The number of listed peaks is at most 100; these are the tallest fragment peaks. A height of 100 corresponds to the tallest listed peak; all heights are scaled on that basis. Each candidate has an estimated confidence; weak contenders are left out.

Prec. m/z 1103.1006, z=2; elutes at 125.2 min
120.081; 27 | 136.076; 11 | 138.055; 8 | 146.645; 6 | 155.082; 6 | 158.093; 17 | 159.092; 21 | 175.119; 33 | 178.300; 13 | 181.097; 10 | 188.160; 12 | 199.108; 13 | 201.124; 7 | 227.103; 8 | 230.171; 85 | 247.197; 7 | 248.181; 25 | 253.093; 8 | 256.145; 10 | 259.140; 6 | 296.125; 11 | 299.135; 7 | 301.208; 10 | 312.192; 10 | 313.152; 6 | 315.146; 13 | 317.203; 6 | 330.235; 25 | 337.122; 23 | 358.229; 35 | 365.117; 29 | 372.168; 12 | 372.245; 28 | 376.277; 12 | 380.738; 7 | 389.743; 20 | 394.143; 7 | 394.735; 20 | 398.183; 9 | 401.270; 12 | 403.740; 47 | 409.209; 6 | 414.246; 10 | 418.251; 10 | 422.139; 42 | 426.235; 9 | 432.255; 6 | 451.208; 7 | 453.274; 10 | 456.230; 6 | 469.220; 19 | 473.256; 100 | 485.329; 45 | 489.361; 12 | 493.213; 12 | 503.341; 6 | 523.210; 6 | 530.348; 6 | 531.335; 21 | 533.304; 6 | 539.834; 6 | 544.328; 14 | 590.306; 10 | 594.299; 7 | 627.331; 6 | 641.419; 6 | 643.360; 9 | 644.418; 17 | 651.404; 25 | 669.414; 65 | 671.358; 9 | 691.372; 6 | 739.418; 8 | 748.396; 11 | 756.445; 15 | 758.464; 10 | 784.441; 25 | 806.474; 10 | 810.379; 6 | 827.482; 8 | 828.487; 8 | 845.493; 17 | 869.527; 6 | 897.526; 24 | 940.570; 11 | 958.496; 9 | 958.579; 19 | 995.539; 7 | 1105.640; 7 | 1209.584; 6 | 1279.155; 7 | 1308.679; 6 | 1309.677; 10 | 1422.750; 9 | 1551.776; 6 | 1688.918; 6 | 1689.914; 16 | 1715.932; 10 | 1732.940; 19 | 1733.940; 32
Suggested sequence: (tmt)-QDPTLLWQVFGSATGVTR [99%]
Precursor error: +3.3 ppm
Backbone bonds with an ion: 10 of 17
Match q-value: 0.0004
Protein: Voltage-dependent calcium channel subunit alpha-2/delta-2 (Cacna2d2, Q6PHS9)
Protein's organism: Mus musculus
Measured neutral mass: 2204.187 Da
What each peak is: imm. F = 120.081 | y1-NH3 = 158.093 | imm. W = 159.092 | y1 = 175.119 | intact tag = 230.171 | y2-NH3 = 259.140 | internal PTL = 312.192 | a1 = 330.235 | b1 = 358.229 | y4-H2O = 414.246 | y4 = 432.255 | b2-NH3 = 456.230 | b2 = 473.256 | y5 = 533.304 | a4 = 643.360 | b4 = 671.358 | y7 = 691.372 | internal PTLLWQ = 739.418 | y8 = 748.396 | a5 = 756.445 | b5 = 784.441 | a6 = 869.527 | b6 = 897.526 | y12 = 1308.679 | y16 = 1732.940 | y16+i = 1733.940

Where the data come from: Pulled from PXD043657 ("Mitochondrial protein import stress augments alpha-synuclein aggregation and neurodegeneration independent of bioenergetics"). Sample: Mus musculus. Recorded for this sample: material: spinal cord, Triton X-100 insoluble fraction; extract: 0.5% Triton X-100 insoluble fraction. The sample was digested using trypsin. Spectra were acquired on Orbitrap Fusion Lumos.